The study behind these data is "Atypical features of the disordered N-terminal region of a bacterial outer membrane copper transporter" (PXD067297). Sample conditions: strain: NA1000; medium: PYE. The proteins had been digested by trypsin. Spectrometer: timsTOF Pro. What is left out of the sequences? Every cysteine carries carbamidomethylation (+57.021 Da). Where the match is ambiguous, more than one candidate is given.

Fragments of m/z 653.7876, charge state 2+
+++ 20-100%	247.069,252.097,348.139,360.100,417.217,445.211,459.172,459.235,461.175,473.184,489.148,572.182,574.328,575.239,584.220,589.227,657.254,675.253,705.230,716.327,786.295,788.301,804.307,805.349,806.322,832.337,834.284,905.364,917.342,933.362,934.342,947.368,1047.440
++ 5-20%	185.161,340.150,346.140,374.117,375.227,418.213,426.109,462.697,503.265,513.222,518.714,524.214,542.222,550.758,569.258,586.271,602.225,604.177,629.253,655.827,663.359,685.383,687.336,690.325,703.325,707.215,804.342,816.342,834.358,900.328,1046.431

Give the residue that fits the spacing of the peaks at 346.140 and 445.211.
A residue mass of 99.068, that of valine (V), matches the observed gap of 99.071.

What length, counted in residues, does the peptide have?
Residues: 11.

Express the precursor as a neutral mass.
The neutral mass is 1305.561 Da, from (m/z − 1.00728) × 2.

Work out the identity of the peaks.
346.14	b3
417.22	a4
445.21	b4
503.27	y4
542.22	b5-H2O
657.25	b6-H2O
675.25	b6
786.30	b7-H2O
804.31	b7
933.36	b8
1046.43	b9

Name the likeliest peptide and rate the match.
- VDMVDDEELLE, almost certain

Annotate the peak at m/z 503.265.
At m/z 503.265: y4, corresponding to the last 4 residues (ELLE), charge 1+.

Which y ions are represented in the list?
y4.